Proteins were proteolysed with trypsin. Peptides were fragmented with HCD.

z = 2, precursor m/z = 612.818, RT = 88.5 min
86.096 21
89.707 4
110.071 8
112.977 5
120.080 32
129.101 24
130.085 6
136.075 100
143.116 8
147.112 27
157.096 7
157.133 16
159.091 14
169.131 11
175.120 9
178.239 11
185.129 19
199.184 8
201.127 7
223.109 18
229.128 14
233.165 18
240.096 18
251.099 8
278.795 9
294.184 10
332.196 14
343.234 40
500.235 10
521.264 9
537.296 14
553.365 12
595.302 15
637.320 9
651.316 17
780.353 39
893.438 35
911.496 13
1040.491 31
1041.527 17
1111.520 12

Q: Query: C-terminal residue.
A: K = lysine.

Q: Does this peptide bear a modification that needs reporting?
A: No modifications to list.

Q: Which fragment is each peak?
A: 147.11 y1+ +K | 294.18 y2+ +F | 651.32 y5+ +NQD | 780.35 y6+ +E | 893.44 y7+ +L | 1040.49 y8+ +F | 1111.52 y9+ +A | 185.13 b2+ +LA | 332.20 b3+ +F | 129.10 y1-H2O+ | 130.09 y1-NH3+ | 157.13 a2+ | 86.10 imm L/I | 120.08 imm F

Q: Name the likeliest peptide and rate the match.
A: LAFLENQDFK
Est. probability: 0.99

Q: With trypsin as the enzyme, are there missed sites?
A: Zero.